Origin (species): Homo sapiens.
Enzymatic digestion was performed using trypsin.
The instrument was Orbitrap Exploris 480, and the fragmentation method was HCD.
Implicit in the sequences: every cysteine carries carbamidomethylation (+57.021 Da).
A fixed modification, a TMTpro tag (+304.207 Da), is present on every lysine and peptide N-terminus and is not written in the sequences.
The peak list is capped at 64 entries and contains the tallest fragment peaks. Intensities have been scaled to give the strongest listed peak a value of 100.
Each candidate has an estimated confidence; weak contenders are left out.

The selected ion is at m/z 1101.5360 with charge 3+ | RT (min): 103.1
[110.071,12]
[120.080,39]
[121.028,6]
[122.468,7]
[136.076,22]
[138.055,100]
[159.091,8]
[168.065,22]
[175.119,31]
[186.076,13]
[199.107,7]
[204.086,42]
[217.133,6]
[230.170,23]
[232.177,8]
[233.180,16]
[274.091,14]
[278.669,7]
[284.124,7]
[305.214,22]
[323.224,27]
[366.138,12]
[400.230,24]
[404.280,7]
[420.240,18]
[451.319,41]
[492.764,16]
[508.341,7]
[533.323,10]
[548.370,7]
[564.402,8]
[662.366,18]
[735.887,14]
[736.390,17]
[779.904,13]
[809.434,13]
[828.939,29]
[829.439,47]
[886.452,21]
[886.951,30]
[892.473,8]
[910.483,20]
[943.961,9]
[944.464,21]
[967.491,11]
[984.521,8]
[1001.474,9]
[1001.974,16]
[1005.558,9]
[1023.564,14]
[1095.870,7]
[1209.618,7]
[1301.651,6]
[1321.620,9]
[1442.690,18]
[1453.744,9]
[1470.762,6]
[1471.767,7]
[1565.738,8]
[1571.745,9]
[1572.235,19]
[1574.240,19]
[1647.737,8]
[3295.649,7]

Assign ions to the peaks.
ion	m/z
y1+	175.119
y3+	400.230
y4++	278.669
y8+	984.521
y8++	492.764
y12+	1470.762
y12++	735.887
y14++	828.939
y15++	886.452
y16++	943.961
y17++	1001.474
b1+	420.240
b2+	533.323
b3+	662.366
b4+	809.434
b5+	910.483
b6+	1023.564
b8+	1301.651
y8-NH3+	967.491
y10-NH3+	1209.618
y12-NH3+	1453.744
b5-H2O+	892.473
b6-H2O+	1005.558
p-NH3+++	1095.870
immonium F	120.080
immonium Y	136.076
whole tag	305.214
y12++ 13C	736.390
y14++ 13C	829.439
y15++ 13C	886.951
y17++ 13C	1001.974
y12+ 13C	1471.767

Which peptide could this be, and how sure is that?
DLEFTIYDDDDVSPFLEGLEERPQR (confidence 99%)